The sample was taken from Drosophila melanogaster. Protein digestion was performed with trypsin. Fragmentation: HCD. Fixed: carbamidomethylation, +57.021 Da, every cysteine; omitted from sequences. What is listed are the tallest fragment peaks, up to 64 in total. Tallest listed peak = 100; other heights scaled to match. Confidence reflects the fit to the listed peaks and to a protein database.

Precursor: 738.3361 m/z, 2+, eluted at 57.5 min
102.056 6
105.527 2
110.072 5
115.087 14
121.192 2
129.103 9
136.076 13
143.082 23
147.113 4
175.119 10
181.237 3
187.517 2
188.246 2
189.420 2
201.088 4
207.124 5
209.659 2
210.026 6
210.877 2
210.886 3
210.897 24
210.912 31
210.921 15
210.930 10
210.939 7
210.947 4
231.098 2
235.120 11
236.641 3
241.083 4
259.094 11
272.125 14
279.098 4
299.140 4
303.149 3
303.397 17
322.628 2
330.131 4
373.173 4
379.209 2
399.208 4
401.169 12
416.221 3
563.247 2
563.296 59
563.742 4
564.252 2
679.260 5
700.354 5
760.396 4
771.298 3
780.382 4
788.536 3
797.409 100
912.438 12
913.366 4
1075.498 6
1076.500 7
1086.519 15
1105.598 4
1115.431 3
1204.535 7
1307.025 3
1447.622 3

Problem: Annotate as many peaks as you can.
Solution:
ion	m/z
y6	797.409
y4	563.296
b2	143.082
b3	272.125
a2	115.087
imm. Y	136.076
b4	401.169
y7	912.438
int(PH)	235.120
int(EE)	259.094
y1	175.119
y8 isotope	1076.500
y9	1204.535
y8	1075.498
imm. E	102.056
b6	679.260
y5	700.354
int(PH-CO)	207.124
imm. H	110.072
b8	913.366
y6^2	399.208
int(YD)	279.098
int(EE-H2O)	241.083
y6-NH3	780.382
int(AEE)	330.131
int(AE)	201.088
a4	373.173
int(EE-CO)	231.098

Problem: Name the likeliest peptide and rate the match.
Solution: AAEEYDPHPQYR (99%)